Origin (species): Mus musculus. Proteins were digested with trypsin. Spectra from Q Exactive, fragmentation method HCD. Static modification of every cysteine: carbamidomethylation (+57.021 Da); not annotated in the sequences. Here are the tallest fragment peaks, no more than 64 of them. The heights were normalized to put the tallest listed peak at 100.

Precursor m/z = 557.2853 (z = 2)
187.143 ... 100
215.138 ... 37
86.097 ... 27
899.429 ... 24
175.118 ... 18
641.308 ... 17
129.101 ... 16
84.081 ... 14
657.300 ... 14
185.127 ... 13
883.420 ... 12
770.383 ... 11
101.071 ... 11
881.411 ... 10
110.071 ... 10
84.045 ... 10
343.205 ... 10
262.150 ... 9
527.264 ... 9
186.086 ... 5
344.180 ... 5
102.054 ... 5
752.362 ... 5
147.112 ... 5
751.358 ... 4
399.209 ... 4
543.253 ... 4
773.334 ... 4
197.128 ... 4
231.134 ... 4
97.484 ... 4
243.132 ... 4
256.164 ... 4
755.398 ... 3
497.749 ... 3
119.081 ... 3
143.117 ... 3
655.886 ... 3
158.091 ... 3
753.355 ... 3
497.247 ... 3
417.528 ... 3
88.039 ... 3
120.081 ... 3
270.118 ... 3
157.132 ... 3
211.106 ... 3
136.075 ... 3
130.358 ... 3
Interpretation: unknown
Neutral mass: 1112.556 Da